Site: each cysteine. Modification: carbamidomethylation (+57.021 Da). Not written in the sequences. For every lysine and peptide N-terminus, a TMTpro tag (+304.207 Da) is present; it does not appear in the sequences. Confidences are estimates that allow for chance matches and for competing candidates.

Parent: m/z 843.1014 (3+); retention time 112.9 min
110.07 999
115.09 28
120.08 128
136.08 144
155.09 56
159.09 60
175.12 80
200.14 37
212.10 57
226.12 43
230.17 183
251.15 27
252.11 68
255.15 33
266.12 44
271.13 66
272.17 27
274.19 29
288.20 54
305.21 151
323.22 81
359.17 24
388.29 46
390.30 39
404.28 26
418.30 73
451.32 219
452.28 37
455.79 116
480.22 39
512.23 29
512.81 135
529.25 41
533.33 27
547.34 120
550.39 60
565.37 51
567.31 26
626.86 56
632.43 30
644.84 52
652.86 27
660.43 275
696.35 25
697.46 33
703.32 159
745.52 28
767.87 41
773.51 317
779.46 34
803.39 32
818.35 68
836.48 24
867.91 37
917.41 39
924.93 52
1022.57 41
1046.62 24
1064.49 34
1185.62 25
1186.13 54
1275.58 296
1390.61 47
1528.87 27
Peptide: IELLHNIDPNFVDSSPCPR
Match confidence: 0.99
Modified residues: only the fixed ones
Formula: C105[13C]7H176N28[15N]2O34S
Matched intensity: 66%
Bonds covered: 15 of 18
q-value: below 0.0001
Protein's organism: Homo sapiens
Measured neutral mass: 2526.282 Da
Residues the ladder does not order: P9-N10, P16-C17
Fragment assignments:
110.07 999 immonium H
115.09 28 unknown
120.08 128 immonium F
136.08 144 unknown
155.09 56 unknown
159.09 60 unknown
175.12 80 y1
200.14 37 unknown
212.10 57 int PN
226.12 43 unknown
230.17 183 unknown
251.15 27 int LH
252.11 68 int HN
255.15 33 y2-NH3
266.12 44 unknown
271.13 66 unknown
272.17 27 y2
274.19 29 unknown
288.20 54 unknown
305.21 151 tag ion
323.22 81 unknown
359.17 24 int PNF
388.29 46 unknown
390.30 39 a1
404.28 26 unknown
418.30 73 b1
451.32 219 unknown
452.28 37 unknown
455.79 116 b5++
480.22 39 int HNID
512.23 29 y4-NH3
512.81 135 b6++
529.25 41 y4
533.33 27 unknown
547.34 120 b2
550.39 60 unknown
565.37 51 unknown
567.31 26 unknown
626.86 56 b8++
632.43 30 a3
644.84 52 unknown
652.86 27 unknown
660.43 275 b3
696.35 25 unknown
697.46 33 unknown
703.32 159 y6
745.52 28 a4
767.87 41 unknown
773.51 317 b4
779.46 34 unknown
803.39 32 unknown
818.35 68 y7
836.48 24 unknown
867.91 37 unknown
917.41 39 y8
924.93 52 unknown
1022.57 41 unknown
1046.62 24 unknown
1064.49 34 y9
1185.62 25 unknown
1186.13 54 unknown
1275.58 296 y11
1390.61 47 y12
1528.87 27 unknown

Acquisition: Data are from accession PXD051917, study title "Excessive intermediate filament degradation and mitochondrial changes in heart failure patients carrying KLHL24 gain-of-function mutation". Derived from Homo sapiens. Cleaved with trypsin. Acquired on Orbitrap Exploris 480 with HCD.